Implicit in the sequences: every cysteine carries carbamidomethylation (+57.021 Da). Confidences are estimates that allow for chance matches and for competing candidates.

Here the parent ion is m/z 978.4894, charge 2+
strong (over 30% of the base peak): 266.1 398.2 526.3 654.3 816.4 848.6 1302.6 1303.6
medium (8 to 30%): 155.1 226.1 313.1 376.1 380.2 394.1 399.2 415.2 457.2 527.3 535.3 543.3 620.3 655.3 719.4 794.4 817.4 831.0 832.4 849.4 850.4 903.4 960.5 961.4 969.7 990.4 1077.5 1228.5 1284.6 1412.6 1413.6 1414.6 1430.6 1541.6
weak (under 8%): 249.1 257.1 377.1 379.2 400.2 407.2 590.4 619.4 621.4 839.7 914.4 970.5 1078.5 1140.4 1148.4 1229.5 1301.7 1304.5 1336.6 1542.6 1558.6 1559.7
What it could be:
1) FIHQQPQSSSPVYGSSAK[+8.0142] [secure, 99%]
Calculated monoisotopic mass: 1954.9628 Da | Intensity explained: 69% | Order not fixed by the main ion series: F1-I2, P6-Q7
Fragment ions: y1 155.1, y2 226.1, y3 313.1, b3-H2O 380.2, b3 398.2, b3 isotope 399.2, y4 400.2, y5 457.2, b4 526.3, b4 isotope 527.3, b11^2 619.4, y6 620.3, y6 isotope 621.4, b5 654.3, b5 isotope 655.3, y7 719.4, y8 816.4, y8 isotope 817.4, y16^2 848.6, y9 903.4, prec-H2O^2 969.7, y10 990.4, y11 1077.5, y11 isotope 1078.5, b10 1140.4, y13-H2O 1284.6, y13 1302.6, y13 isotope 1303.6, b12 1336.6, y14-H2O 1412.6, y14-NH3 1413.6, y14-NH3 isotope 1414.6, y14 1430.6, y15 1558.6, y15 isotope 1559.7

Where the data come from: The biological source of the sample is Homo sapiens. MS/MS acquired on Orbitrap Fusion. Fragment tolerance: 0.5 m/z.